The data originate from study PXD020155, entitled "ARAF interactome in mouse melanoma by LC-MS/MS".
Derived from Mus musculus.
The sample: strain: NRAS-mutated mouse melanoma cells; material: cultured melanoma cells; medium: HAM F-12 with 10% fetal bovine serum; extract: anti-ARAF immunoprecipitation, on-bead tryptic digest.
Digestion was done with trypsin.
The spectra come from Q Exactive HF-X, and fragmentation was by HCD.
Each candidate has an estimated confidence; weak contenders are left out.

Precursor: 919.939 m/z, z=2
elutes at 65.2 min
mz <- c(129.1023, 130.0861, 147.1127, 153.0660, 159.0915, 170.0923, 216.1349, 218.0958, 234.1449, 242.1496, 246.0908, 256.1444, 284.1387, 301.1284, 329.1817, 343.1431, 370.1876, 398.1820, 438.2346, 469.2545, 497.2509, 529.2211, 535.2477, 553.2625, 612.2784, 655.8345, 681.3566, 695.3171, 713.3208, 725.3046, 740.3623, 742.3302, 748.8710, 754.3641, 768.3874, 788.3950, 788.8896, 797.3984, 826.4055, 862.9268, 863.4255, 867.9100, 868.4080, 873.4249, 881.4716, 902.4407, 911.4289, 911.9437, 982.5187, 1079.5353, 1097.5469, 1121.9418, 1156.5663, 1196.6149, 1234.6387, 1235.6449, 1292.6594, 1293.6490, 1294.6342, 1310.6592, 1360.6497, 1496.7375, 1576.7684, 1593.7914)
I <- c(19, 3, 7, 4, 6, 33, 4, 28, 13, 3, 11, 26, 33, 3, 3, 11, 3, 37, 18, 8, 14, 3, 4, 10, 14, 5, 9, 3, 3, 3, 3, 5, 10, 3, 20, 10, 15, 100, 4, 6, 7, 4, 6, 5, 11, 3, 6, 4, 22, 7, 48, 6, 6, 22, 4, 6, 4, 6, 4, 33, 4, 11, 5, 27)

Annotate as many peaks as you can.
797.3984,y14(2+)
1097.5469,y10
398.1820,internal PWN
1310.6592,y12
284.1387,internal PW
218.0958,a2
1593.7914,y14
256.1444,internal PW-CO
982.5187,y9
1196.6149,y11
768.3874,y7
129.1023,y1-H2O
438.2346,y4
788.8896,y14-NH3(2+)
497.2509,internal PWNV
612.2784,internal PWNVD
234.1449,y2
343.1431,b3
881.4716,y8
1496.7375,y13
246.0908,b2
788.3950,y14-H2O(2+)
748.8710,y13(2+)
553.2625,y5
681.3566,y6
863.4255,y15(2+)+i
147.1127,y1
1079.5353,y10-H2O
911.4289,p-NH3(2+)
862.9268,y15(2+)
159.0915,immonium W
655.8345,y12(2+)
1576.7684,y14-NH3
742.3302,b6
216.1349,y2-H2O
535.2477,y5-H2O
301.1284,internal WN
725.3046,b6-NH3
740.3623,y13-NH3(2+)
130.0861,y1-NH3
529.2211,b4
713.3208,internal PWNVDT

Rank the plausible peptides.
NMPWNVDTLSKDGFSK (almost certain, 99%)

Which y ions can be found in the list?
y1, y2, y4, y5, y6, y7, y8, y9, y10, y11, y12, y13, y14 and y15.

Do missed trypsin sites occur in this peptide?
Number missed: 1, directly after K11.

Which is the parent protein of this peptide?
Hsp90 co-chaperone Cdc37 (Cdc37, Q61081), residues 112 to 127.